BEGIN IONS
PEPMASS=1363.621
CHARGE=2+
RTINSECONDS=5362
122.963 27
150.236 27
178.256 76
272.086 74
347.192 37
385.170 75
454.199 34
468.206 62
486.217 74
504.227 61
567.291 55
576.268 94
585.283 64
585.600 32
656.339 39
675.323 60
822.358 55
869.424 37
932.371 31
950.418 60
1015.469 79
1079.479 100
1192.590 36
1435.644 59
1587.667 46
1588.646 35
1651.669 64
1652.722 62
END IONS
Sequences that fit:
- DSSITVAGSSGLSENEIEQM[Oxidation]VNDAEK, probable
Chemical formula: C109H180N30O49S
Calculated mass: 2725.2236 Da
Matched intensity: 57%
Bond coverage: 8 of 25
Order not fixed by the main ion series: D1-T5, V6-E14, N15-I17, N22-D23, A24-K26
Labelled peaks: 272.086 b3-H2O, 347.192 y3, 385.170 b4-H2O, 486.217 b5-H2O, 504.227 b5, 576.268 y5, 585.283 b6-H2O, 675.323 y6, 822.358 y7, 950.418 y8, 1015.469 y9-CH4SO, 1079.479 y9, 1435.644 y12

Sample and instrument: Proteolytic enzyme: trypsin. The technique used to fragment the peptides was HCD.